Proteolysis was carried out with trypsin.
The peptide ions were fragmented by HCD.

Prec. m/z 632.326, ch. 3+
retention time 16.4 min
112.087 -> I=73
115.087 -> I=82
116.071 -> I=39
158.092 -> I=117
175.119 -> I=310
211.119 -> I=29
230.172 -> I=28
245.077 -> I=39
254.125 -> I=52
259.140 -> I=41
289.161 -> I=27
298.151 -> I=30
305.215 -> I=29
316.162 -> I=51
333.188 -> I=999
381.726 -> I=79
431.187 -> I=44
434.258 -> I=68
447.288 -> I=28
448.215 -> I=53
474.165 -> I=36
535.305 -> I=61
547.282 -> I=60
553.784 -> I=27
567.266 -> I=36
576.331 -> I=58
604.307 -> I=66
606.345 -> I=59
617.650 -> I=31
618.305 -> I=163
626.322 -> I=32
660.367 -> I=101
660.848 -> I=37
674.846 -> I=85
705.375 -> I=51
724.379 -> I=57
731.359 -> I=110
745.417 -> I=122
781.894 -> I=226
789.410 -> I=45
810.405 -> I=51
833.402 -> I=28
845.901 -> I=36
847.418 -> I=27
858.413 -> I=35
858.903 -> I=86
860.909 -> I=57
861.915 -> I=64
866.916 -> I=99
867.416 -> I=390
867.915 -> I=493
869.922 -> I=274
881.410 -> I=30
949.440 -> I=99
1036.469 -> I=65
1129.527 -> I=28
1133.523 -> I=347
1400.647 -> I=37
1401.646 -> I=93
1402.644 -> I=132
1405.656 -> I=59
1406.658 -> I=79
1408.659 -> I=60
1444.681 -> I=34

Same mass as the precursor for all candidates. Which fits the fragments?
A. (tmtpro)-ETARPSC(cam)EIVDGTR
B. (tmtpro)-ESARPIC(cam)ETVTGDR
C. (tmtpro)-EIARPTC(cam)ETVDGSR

Candidate A: (tmtpro)-ETARPSC(cam)EIVDGTR. Matched b and y ions stand at 21 for A, 7 for B and 3 for C.

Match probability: 99%
Ions assigned: 175.119 is y1 | 333.188 is y3 | 448.215 is y4 | 547.282 is y5 | 660.367 is y6 | 789.410 is y7 | 949.440 is y8 | 1036.469 is y9 | 1133.523 is y10 | 567.266 is y10(2+) | 731.359 is y13(2+) | 434.258 is b1 | 535.305 is b2 | 606.345 is b3 | 381.726 is b4(2+) | 553.784 is b7(2+) | 618.305 is b8(2+) | 674.846 is b9(2+) | 724.379 is b10(2+) | 781.894 is b11(2+) | 810.405 is b12(2+) | 158.092 is y1-17 | 259.140 is y2-17 | 316.162 is y3-17 | 431.187 is y4-17 | 1444.681 is y13-17 | 745.417 is b4-17 | 626.322 is precursor-18(3+) | 474.165 is internal-PSC(cam)E | 112.087 is imm(R-17) | 305.215 is cleaved tag